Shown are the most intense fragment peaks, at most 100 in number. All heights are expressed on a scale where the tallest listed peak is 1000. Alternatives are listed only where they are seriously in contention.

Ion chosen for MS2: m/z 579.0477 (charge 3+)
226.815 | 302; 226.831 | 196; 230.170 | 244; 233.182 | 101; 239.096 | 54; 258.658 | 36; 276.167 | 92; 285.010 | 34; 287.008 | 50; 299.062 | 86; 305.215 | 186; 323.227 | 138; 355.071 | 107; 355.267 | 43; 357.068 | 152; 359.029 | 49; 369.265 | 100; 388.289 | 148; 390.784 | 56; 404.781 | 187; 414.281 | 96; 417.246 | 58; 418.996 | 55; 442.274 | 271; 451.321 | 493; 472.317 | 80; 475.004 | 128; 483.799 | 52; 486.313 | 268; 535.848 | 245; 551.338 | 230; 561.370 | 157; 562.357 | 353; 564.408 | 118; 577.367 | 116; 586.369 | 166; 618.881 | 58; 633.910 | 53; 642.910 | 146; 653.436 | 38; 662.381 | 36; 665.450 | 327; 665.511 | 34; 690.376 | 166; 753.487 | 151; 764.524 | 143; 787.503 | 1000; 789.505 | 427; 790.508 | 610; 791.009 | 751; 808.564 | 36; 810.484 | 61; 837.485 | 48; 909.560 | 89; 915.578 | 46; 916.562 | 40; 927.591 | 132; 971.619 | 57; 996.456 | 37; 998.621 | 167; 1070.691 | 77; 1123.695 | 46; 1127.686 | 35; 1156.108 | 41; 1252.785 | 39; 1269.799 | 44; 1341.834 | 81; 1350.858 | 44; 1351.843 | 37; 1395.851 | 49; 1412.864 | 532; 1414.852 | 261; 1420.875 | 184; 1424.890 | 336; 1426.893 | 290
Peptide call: [+304.2071]-K[+304.2071]AYVTLK[+304.2071]
Match confidence: 0.99
Next best: none found
PTMs: a TMTpro tag on the N-terminus, a TMTpro tag on K1 and a TMTpro tag on K7 | Molecular formula: C63[13C]21H142N12[15N]6O19 | Explained intensity: 26% | Neutral mass: 1734.121 Da | Order not fixed by the main ion series: none
Matched peaks: 305.215 is tag ion, 369.265 is b1^2, 404.781 is b2^2, 451.321 is y1, 486.313 is b3^2, 535.848 is b4^2, 564.408 is y2, 577.367 is b5-H2O^2, 586.369 is b5^2, 633.910 is b6-H2O^2, 642.910 is b6^2, 665.450 is y3, 764.524 is y4, 808.564 is b2, 909.560 is y5-H2O, 927.591 is y5, 971.619 is b3, 998.621 is y6, 1070.691 is b4

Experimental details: Protease for the digest: trypsin. Instrument used: Orbitrap Fusion Lumos.